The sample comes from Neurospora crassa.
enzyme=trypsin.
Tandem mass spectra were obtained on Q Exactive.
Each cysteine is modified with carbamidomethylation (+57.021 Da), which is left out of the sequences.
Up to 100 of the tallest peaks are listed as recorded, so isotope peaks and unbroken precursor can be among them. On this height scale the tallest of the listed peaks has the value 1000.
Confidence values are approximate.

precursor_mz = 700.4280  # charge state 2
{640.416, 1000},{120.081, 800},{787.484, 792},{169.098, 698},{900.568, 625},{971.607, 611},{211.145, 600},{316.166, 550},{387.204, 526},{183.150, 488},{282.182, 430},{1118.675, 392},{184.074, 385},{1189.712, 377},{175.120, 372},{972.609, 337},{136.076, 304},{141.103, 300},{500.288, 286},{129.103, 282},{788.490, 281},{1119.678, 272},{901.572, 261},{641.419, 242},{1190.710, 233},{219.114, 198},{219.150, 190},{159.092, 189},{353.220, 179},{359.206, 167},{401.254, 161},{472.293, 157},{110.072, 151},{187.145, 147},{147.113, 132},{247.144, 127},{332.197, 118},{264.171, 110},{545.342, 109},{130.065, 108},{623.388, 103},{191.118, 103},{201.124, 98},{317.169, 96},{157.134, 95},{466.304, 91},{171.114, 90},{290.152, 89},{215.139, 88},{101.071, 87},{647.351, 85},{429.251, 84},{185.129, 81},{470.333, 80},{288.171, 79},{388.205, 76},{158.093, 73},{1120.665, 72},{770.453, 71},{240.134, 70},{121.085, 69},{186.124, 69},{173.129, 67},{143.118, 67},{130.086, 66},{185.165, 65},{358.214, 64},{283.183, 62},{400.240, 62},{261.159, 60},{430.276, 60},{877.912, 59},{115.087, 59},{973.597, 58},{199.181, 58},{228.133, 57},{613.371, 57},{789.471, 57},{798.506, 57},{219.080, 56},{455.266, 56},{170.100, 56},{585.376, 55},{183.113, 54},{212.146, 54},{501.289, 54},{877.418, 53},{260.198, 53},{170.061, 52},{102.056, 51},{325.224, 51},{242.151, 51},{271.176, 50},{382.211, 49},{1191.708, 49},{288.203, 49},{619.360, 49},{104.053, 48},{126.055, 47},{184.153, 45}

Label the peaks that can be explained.
175.120 -> y1; 288.203 -> y2; 430.276 -> y4; 640.416 -> y6; 787.484 -> y7; 900.568 -> y8; 971.607 -> y9; 1118.675 -> y10; 1189.712 -> y11; 211.145 -> b2; 282.182 -> b3; 429.251 -> b4; 500.288 -> b5; 613.371 -> b6; 158.093 -> y1-NH3; 271.176 -> y2-NH3; 623.388 -> y6-NH3; 770.453 -> y7-NH3; 264.171 -> b3-H2O; 183.150 -> a2; 401.254 -> a4; 472.293 -> a5; 585.376 -> a6; 141.103 -> int. PA-CO; 157.134 -> int. AL-CO; 169.098 -> int. PA; 185.129 -> int. AL; 191.118 -> int. AF-CO; 219.114 -> int. AF; 261.159 -> int. LF; 290.152 -> int. AFA; 316.166 -> int. PAF; 332.197 -> int. FAL; 353.220 -> int. PLAA; 358.214 -> int. LFP; 387.204 -> int. PAFA; 466.304 -> int. PLAAL; 120.081 -> Imm-F; 121.085 -> Imm-F isotope; 170.100 -> int. PA isotope; 184.153 -> a2 isotope; 212.146 -> b2 isotope; 283.183 -> b3 isotope; 317.169 -> int. PAF isotope; 388.205 -> int. PAFA isotope; 501.289 -> b5 isotope; 641.419 -> y6 isotope; 788.490 -> y7 isotope; 901.572 -> y8 isotope; 972.609 -> y9 isotope; 1119.678 -> y10 isotope; 1190.710 -> y11 isotope; 1191.708 -> y11 2nd isotope

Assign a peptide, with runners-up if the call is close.
LPAFALFPLAALR (0.99)

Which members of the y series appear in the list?
y1, y2, y4, y6, y7, y8, y9, y10 and y11.

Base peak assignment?
You are looking at y6 at m/z 640.416, which corresponds to the last 6 residues (PLAALR), charge 1+.

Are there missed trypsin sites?
Count: 0.

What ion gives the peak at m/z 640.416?
The identity of the m/z 640.416 peak is y6: the last 6 residues (PLAALR), charge 1+.